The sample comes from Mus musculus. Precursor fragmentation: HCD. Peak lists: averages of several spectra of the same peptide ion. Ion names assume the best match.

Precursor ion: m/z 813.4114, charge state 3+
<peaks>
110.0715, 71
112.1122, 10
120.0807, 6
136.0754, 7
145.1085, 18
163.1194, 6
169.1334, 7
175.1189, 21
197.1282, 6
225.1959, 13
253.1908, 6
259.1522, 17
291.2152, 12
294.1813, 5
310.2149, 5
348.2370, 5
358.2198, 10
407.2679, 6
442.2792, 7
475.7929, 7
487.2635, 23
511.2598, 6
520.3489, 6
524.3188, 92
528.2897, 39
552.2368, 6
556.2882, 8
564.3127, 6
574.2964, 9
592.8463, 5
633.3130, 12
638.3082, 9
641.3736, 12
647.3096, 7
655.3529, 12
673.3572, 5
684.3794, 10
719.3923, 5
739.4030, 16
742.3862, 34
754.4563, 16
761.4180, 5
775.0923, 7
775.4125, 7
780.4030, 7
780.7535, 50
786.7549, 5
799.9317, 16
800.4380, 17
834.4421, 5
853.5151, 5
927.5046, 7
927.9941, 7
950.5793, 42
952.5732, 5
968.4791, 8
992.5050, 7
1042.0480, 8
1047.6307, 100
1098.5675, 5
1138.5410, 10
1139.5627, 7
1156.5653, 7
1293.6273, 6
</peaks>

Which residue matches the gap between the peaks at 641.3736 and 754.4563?
Gap 113.0827: leucine or isoleucine (L/I), residue mass 113.0841.

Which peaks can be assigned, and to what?
175.1189 y1
528.2897 y5
641.3736 y6
754.4563 y7
950.5793 y9
475.7929 y9^2+
1047.6307 y10
524.3188 y10^2+
592.8463 y11^2+
799.9317 y15^2+
259.1522 b1
358.2198 b2
487.2635 b3
574.2964 b4
673.3572 b5
511.2598 y5-NH3
834.4421 y16-H3PO4^2+
927.5046 y18-H3PO4^2+
556.2882 b4-H2O
655.3529 b5-H2O
742.3862 b6-H3PO4
968.4791 b8-H3PO4
1156.5653 b10-H3PO4
1293.6273 b11-H3PO4
647.3096 b11-H3PO4^2+
780.7535 prec-H3PO4^3+
169.1334 int PV-CO
197.1282 int PV
294.1813 int PPV
310.2149 int PVL
407.2679 int PPVL
520.3489 int PPVLL
552.2368 int PESTH
110.0715 imm(H)
145.1085 intact tag
800.4380 y15^2+ isotope
927.9941 y18-H3PO4^2+ isotope

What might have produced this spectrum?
{"[+144.1021]-NVESVS[+79.9663]PESTHPPVLLPGQAR": "99%"}